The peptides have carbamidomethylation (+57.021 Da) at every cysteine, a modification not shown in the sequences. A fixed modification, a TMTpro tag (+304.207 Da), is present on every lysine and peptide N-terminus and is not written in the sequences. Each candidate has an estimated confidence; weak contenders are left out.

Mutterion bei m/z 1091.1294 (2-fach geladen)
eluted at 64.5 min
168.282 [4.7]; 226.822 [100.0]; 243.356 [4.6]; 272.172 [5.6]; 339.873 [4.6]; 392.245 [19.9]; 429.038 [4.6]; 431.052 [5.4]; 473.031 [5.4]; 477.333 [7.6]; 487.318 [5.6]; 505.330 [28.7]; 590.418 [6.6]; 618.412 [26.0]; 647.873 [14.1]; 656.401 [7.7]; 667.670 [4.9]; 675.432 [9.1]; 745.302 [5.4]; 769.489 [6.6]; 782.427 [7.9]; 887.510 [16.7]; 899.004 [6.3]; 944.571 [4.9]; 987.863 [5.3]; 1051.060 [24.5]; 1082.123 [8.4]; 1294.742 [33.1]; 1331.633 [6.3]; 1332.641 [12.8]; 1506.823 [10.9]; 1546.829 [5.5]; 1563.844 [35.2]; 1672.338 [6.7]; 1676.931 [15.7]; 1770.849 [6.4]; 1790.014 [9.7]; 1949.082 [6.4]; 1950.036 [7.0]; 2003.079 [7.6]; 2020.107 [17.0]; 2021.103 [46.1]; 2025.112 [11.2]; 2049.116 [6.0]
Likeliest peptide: SLIGPDGEQYKLPR
ID confidence: 0.99
PTMs: only the fixed ones
Calculated monoisotopic mass: 2180.2450 Da
Precursor error: -0.4 ppm
Explained intensity: 46%
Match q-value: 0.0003
Fragment assignments:
- y2, 272.17
- b1, 392.25
- a2, 477.33
- b2-H2O, 487.32
- b2, 505.33
- a3, 590.42
- b3, 618.41
- y8++, 647.87
- b4, 675.43
- y11++, 782.43
- b6, 887.51
- b11++, 899.00
- parent-H2O++, 1082.12
- y8, 1294.74
- y10, 1506.82
- y11-NH3, 1546.83
- y11, 1563.84
- y12, 1676.93
- y13, 1790.01

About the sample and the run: The protease here was trypsin. Acquisition instrument: Orbitrap Fusion Lumos.